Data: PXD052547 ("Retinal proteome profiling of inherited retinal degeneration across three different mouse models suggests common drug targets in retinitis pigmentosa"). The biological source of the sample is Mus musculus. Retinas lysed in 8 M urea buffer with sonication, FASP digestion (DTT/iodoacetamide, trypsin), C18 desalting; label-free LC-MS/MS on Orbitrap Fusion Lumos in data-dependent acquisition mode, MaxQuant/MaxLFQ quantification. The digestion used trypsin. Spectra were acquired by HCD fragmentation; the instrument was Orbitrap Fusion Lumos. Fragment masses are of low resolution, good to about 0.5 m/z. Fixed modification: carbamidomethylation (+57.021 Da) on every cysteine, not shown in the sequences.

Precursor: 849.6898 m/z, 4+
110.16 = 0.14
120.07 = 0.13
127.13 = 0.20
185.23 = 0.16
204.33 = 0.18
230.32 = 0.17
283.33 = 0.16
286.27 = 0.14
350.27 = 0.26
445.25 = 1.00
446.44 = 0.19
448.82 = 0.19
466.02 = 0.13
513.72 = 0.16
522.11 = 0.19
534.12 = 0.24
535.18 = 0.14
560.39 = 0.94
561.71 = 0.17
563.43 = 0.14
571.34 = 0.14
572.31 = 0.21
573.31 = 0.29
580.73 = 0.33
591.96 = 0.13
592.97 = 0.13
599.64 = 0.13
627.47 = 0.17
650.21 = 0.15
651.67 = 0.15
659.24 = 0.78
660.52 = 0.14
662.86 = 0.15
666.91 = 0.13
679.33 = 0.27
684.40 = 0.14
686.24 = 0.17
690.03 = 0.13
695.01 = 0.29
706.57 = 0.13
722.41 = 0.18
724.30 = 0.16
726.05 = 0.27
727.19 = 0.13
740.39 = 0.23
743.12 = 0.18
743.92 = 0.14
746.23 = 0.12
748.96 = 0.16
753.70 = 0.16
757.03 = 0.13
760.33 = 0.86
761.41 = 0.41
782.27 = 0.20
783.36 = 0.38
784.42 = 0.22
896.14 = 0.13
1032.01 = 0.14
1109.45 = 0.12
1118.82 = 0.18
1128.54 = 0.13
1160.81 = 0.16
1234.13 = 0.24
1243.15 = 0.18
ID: VIHDNFGIVEGLM[+15.9949]TTVHAITATQK[+43.0058]TVDGPSGK
P(correct): 0.40
Observed mass: 3394.730 Da
Peak identities: imm(H) (110.16); imm(F) (120.07); a2 (185.23); y2 (204.33); b3 (350.27); y5 (445.25); y5 iso1 (446.44); b8 2+ (448.82); y6 (560.39); y11 2+ (580.73); b17 3+ (627.47); y7 (659.24); y13 2+ (666.91); b21 3+ (746.23); y8 (760.33); y8 iso1 (761.41); b7 (783.36); b7 iso1 (784.42); b21 2+ (1118.82)